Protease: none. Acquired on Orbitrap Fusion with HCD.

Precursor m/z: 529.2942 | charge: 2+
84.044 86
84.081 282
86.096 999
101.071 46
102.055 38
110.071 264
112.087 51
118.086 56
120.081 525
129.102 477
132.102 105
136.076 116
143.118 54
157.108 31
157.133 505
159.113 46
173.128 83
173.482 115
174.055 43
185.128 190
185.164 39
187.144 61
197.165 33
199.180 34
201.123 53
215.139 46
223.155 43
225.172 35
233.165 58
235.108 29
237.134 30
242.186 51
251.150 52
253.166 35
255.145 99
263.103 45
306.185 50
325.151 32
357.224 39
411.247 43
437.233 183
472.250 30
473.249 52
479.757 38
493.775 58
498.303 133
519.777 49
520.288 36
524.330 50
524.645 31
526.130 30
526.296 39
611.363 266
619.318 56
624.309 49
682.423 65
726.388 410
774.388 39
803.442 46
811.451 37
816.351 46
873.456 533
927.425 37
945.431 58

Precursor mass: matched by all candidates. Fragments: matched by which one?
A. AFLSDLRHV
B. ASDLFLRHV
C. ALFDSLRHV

Best fit: C

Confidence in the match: 0.99
Peaks accounted for:
imm L/I 86.10
imm H 110.07
imm R-NH3 112.09
y1 118.09
imm F 120.08
a2 157.13
SL-CO internal 173.13
b2 185.13
SL internal 201.12
FD-CO internal 235.11
y2-H2O 237.13
y2 255.15
FD internal 263.10
y5^2 306.19
SLR internal 357.22
y3 411.25
y7^2 437.23
DSLR internal 472.25
y8^2 493.78
p-H2O^2 520.29
y4 524.33
y5 611.36
y6 726.39
b7 803.44
y7 873.46